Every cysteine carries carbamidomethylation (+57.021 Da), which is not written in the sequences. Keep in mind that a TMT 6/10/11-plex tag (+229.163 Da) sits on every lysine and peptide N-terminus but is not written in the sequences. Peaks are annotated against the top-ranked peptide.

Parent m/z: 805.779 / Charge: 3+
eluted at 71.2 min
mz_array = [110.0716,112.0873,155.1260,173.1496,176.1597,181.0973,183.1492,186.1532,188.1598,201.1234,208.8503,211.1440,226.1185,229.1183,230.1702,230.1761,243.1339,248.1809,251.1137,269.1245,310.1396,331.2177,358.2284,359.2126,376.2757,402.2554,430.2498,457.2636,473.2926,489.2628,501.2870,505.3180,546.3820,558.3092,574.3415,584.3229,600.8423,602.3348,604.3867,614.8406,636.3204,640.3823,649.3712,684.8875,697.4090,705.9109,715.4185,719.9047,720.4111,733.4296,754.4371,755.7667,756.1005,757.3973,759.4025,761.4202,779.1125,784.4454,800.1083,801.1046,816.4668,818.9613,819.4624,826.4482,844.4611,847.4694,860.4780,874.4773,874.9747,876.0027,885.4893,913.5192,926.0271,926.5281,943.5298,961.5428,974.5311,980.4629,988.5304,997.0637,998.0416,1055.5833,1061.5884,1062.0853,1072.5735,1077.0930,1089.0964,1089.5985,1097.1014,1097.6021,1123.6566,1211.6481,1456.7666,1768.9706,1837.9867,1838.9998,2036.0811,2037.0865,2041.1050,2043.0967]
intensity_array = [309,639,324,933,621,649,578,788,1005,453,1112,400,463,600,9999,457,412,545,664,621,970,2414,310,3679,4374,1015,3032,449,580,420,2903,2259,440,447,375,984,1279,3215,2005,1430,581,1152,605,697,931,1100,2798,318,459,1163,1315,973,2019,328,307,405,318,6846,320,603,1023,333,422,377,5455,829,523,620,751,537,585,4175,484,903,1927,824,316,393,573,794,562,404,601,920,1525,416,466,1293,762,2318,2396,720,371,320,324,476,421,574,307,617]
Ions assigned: y1 +K (376.2757), y2 +E (505.3180), y3 +V (604.3867), y4 +E (733.4296), y6 2+ +PM(ox) (489.2628), b1 +E (359.2126), b2 +A (430.2498), b3 +A (501.2870), b4 +T (602.3348), b5 +L (715.4185), b6 +E (844.4611), b7 +V (943.5298), b8 +E (1072.5735), b9 2+ +R (614.8406), b11 2+ +PL (719.9047), y6-CH4SO (913.5192), y6-CH4SO 2+ (457.2636), y8-CH4SO (1123.6566), b4-H2O (584.3229), b5-H2O (697.4090), b6-H2O (826.4482), b9-NH3 (1211.6481), a1 (331.2177), a2 (402.2554), a3 (473.2926), a4 (574.3415), a6 (816.4668), p-CH4SO 3+ (784.4454), p-NH3 3+ (800.1083), immonium R-NH3 (112.0873), whole tag (230.1702), b11 2+ isotope (720.4111)
Suggested sequence: EAATLEVERPLPM(ox)EVEK - near certain
Modified residues: oxidation on M13
Molecular formula: C100[13C]8H181N23[15N]2O34S
Share of listed intensity explained: 61%
Backbone bonds with an ion: 14 of 16
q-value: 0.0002
Source protein: Hepatoma-derived growth factor (HDGF, P51858)
Species: Homo sapiens
Order not fixed by the main ion series: P10-L11, P12-M13

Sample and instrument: Organism(s): Homo sapiens. Experimental condition: run type: fraction series; material: cells; fraction: 3. Proteolysis: trypsin. Fragment spectra were generated by HCD and measured on Q Exactive HF.